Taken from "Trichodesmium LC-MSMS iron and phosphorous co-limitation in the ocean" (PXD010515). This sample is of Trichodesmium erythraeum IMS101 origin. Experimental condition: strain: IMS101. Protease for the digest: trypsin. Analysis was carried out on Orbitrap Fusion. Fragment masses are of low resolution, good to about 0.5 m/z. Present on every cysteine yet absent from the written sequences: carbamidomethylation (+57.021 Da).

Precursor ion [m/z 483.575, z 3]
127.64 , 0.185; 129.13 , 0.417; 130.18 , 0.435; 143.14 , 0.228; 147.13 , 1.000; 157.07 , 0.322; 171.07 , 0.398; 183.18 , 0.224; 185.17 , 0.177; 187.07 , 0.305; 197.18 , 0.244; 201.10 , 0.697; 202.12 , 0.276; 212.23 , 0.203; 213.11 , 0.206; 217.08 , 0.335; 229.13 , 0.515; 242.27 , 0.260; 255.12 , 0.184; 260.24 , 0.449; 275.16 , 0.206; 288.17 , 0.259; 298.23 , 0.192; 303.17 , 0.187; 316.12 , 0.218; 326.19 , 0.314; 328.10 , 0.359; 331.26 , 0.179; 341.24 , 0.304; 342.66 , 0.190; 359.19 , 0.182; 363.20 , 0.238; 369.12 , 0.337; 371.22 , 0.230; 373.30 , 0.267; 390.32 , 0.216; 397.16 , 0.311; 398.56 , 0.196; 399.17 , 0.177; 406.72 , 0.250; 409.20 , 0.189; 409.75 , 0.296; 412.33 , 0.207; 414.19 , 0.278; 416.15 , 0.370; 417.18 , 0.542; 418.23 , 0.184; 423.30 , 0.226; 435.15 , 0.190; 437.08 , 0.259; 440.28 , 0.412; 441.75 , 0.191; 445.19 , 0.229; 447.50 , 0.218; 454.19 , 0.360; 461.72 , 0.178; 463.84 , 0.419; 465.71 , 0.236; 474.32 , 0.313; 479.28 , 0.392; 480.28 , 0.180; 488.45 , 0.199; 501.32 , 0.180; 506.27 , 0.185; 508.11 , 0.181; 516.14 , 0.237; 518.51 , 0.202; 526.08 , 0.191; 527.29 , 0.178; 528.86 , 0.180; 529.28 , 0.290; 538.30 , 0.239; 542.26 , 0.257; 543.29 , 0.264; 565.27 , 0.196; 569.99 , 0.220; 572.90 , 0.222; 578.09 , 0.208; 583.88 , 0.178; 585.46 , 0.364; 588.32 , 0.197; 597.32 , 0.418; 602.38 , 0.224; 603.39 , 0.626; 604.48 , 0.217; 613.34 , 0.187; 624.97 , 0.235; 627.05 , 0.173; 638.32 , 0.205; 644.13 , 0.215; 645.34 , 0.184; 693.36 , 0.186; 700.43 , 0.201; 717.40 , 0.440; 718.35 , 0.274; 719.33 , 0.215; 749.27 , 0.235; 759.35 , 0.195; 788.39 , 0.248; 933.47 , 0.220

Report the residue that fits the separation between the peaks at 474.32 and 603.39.
Gap: 129.07 | Match: glutamate (E) | Residue mass: 129.04

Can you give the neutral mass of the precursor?
The expression (m/z − 1.00728) × 3 evaluates to 1447.703 Da.

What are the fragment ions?
  147.13 y_1 +K
  260.24 y_2 +I
  373.30 y_3 +I
  474.32 y_4 +T
  603.39 y_5 +E
  717.40 y_6 +N
  359.19 y_6^2
  933.47 y_8 +ES
  229.13 b_2 +VE
  445.19 b_4 +TD
  488.45 b_9^2
  129.13 y_1-H2O
  479.28 b_9-H2O^2
  201.10 a_2
  604.48 y_5+i

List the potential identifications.
* VETDAESNETIIK 99%

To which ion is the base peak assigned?
The annotation at m/z 147.13 is y_1, which stands for the last residue (K), charge 1+.